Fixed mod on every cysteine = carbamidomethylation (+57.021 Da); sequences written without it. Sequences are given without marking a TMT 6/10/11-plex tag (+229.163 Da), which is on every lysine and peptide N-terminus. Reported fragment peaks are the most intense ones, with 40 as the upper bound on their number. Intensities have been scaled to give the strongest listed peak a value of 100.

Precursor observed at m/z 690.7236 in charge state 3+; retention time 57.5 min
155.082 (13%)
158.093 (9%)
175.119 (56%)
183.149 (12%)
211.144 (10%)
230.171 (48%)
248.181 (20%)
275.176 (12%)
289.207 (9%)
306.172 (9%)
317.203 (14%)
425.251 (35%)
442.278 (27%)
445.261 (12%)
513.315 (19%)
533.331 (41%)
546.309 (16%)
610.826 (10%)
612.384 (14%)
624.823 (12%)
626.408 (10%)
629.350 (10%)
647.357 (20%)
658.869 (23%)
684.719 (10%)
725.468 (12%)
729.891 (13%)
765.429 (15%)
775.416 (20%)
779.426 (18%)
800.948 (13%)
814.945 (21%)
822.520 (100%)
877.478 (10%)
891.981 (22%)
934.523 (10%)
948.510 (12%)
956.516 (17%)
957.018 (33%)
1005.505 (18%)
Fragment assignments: 175.12 -> y1 | 442.28 -> y4 | 513.32 -> y5 | 612.38 -> y6 | 725.47 -> y7 | 822.52 -> y8 | 533.33 -> y10 2+ | 877.48 -> y16 2+ | 317.20 -> b1 | 445.26 -> b2 | 546.31 -> b3 | 647.36 -> b4 | 775.42 -> b5 | 1005.51 -> b7 | 624.82 -> b9 2+ | 729.89 -> b11 2+ | 779.43 -> b12 2+ | 814.95 -> b13 2+ | 891.98 -> b15 2+ | 158.09 -> y1-NH3 | 425.25 -> y4-NH3 | 629.35 -> b4-H2O | 289.21 -> a1 | 684.72 -> parent-H2O 3+ | 155.08 -> internal PG | 183.15 -> internal PL-CO | 211.14 -> internal PL | 230.17 -> cleaved tag
Putative peptide: SQTTQTESRPLVAPGIR [confident]
Formula: C85[13C]4H153N26[15N]O29
Calculated mass: 2069.1432 Da
Error: +2.8 ppm
Share of listed intensity explained: 77%
Cleavages seen: 13 of 16
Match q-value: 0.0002
Organism: Mus musculus
Neutral mass: 2069.149 Da
Order taken from the database: T6-E7, S8-R9, P14-G15

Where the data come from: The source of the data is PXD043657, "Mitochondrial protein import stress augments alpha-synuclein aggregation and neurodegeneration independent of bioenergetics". Species of origin: Mus musculus. Recorded for this sample: material: spinal cord, Triton X-100 insoluble fraction; extract: 0.5% Triton X-100 insoluble fraction. Proteins were digested with trypsin. Spectrometer: Orbitrap Fusion Lumos.